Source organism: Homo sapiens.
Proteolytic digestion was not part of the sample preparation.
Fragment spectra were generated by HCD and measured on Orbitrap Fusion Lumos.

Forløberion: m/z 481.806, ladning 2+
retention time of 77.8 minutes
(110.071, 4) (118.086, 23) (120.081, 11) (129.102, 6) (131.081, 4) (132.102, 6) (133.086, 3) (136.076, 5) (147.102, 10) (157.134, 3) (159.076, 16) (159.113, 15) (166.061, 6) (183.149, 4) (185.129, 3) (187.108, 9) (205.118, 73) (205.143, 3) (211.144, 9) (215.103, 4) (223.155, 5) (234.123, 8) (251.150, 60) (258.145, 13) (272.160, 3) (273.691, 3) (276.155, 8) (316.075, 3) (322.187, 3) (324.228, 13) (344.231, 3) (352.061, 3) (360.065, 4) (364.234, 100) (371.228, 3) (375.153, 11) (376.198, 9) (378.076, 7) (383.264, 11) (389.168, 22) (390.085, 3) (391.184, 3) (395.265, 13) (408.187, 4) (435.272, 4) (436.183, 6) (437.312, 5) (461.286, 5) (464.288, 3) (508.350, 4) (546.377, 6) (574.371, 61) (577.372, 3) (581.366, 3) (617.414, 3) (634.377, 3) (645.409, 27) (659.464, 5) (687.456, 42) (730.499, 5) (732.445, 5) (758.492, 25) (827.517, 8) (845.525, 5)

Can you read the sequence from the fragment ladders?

The precursor sits at m/z 481.806 with charge 2+, so the neutral mass is 961.597 Da.

y ladder as read from the C-terminus, with water plus a proton (19.018) as the base:
y1 118.086: +99.068 = V
y2 205.118: +87.032 = S
y3 276.155: +71.037 = A
Between the last y ion and the whole peptide (MH+): 686.45 = a gap that this step does not resolve

In the b series, reading runs from the N-terminus and begins at a proton (1.007):
b2 251.150: +250.143 = a gap that may be H + L/I (this step gives no order)
b3 364.234: +113.084 = L/I
b4 461.286: +97.052 = P
b5 574.371: +113.085 = L/I
b6 687.456: +113.085 = L/I
b7 758.492: +71.036 = A
b8 845.525: +87.033 = S
How far from the last b ion to MH+ minus water? 99.07 = V

These singly charged ions give only part of the sequence: <gap 250.143>LPLLASV. Read L as L or I.

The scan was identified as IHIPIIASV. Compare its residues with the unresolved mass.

IH accounts for the 250.143 gap (calc. 250.143).
The whole peptide comes to 961.596 Da, against 961.597 measured.

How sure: confident
Annotated peaks:
* 364.23 = b3
* 205.12 = y2
* 574.37 = b5
* 251.15 = b2
* 687.46 = b6
* 758.49 = b7
* 118.09 = y1
* 159.08 = internal AS
* 395.27 = internal PIIA
* 324.23 = internal IPI
* 258.15 = y3-H2O
* 211.14 = internal IP
* 187.11 = y2-H2O
* 827.52 = b8-H2O
* 276.16 = y3
* 546.38 = a5
* 437.31 = internal IPII
* 659.46 = a6
* 223.16 = a2
* 845.53 = b8
* 461.29 = b4
* 730.50 = a7
* 131.08 = internal AS-CO
* 110.07 = H immonium
* 183.15 = internal IP-CO
* 272.16 = internal IAS
* 371.23 = y4-H2O
* 185.13 = internal IA
* 157.13 = internal IA-CO
* 581.37 = y6-H2O
* 344.23 = b6++